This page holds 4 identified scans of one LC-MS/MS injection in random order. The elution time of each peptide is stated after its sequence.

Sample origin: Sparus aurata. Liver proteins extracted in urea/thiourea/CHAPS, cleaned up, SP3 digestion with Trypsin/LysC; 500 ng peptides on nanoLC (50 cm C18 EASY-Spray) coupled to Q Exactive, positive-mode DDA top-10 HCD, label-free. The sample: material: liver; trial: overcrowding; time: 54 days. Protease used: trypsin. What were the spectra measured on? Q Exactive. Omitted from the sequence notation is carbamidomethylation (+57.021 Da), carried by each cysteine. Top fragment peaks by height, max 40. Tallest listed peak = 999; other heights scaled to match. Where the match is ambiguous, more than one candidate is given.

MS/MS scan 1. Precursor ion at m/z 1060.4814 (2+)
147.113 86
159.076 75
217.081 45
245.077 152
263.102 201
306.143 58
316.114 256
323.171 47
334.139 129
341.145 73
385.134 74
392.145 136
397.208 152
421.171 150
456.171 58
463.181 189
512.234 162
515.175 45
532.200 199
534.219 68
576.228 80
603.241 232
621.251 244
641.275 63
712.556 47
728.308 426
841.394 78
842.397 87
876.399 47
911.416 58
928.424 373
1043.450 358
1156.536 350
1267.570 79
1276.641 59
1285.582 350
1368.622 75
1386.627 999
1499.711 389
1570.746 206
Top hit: SAFDEAITELDSLSEDSYK
Match probability: 99%
Ions assigned:
| m/z | ion |
|---|---|
| 147.113 | y1 |
| 397.208 | y3 |
| 512.234 | y4 |
| 641.275 | y5 |
| 728.308 | y6 |
| 841.394 | y7 |
| 928.424 | y8 |
| 1043.450 | y9 |
| 1156.536 | y10 |
| 1285.582 | y11 |
| 1386.627 | y12 |
| 1499.711 | y13 |
| 1570.746 | y14 |
| 159.076 | b2 |
| 306.143 | b3 |
| 421.171 | b4 |
| 621.251 | b6 |
| 1267.570 | y11-H2O |
| 1368.622 | y12-H2O |
| 532.200 | b5-H2O |
| 603.241 | b6-H2O |
| 217.081 | int SE |
| 245.077 | int DE |
| 263.102 | int FD |
| 316.114 | int DEA |
| 334.139 | int AFD |
| 392.145 | int FDE |
| 463.181 | int AFDE |
Eluted at 145.4 min

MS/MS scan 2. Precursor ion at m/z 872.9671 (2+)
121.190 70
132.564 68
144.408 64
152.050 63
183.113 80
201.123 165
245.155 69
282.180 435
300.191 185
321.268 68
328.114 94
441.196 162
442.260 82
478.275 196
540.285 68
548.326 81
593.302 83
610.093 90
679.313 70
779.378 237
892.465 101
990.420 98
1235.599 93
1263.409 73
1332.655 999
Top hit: LSVLPDDLIWDVFGR
Match probability: 99%
Ions assigned:
| m/z | ion |
|---|---|
| 478.275 | y4 |
| 593.302 | y5 |
| 779.378 | y6 |
| 892.465 | y7 |
| 1235.599 | y10 |
| 1332.655 | y11 |
| 201.123 | b2 |
| 300.191 | b3 |
| 183.113 | b2-H2O |
| 282.180 | b3-H2O |
| 328.114 | int PDD |
| 441.196 | int LPDD |
Eluted at 150.0 min

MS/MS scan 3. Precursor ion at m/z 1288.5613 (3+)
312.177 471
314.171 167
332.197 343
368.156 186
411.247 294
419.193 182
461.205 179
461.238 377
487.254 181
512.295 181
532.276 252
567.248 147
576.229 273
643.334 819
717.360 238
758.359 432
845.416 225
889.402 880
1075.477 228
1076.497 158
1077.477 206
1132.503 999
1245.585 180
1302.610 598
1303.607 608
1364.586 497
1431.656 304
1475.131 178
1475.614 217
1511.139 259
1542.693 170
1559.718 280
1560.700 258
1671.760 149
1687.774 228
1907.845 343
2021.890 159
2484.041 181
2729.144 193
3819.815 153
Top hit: AFIEAGQQAGYPFTDDMNGYQQEGLGWMDMTVHR
Match probability: 90%
Ions assigned:
| m/z | ion |
|---|---|
| 312.177 | y2 |
| 411.247 | y3 |
| 512.295 | y4 |
| 643.334 | y5 |
| 758.359 | y6 |
| 889.402 | y7 |
| 1075.477 | y8 |
| 1132.503 | y9 |
| 1245.585 | y10 |
| 1302.610 | y11 |
| 1431.656 | y12 |
| 1559.718 | y13 |
| 1687.774 | y14 |
| 1907.845 | y16 |
| 2021.890 | y17 |
| 2484.041 | y21 |
| 1364.586 | y23++ |
| 332.197 | b3 |
| 461.238 | b4 |
| 532.276 | b5 |
| 717.360 | b7 |
| 845.416 | b8 |
| 1542.693 | y13-NH3 |
| 314.171 | int IEA |
| 461.205 | int PFTD |
| 576.229 | int PFTDD |
| 1303.607 | y11 13C |
Eluted at 142.5 min

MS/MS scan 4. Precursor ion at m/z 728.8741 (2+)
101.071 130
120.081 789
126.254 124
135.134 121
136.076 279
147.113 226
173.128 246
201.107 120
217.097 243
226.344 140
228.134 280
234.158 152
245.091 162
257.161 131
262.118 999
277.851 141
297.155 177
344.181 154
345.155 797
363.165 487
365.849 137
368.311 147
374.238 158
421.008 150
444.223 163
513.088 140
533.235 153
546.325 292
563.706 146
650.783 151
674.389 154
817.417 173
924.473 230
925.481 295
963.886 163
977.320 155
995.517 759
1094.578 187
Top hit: FNTVASYQTAVQK
Match probability: 99%
Ions assigned:
| m/z | ion |
|---|---|
| 147.113 | y1 |
| 374.238 | y3 |
| 546.325 | y5 |
| 674.389 | y6 |
| 924.473 | y8 |
| 995.517 | y9 |
| 1094.578 | y10 |
| 262.118 | b2 |
| 363.165 | b3 |
| 257.161 | y2-H2O |
| 245.091 | b2-NH3 |
| 345.155 | b3-H2O |
| 444.223 | b4-H2O |
| 228.134 | int VQ |
| 101.071 | imm(Q) |
| 120.081 | imm(F) |
| 136.076 | imm(Y) |
Eluted at 52.4 min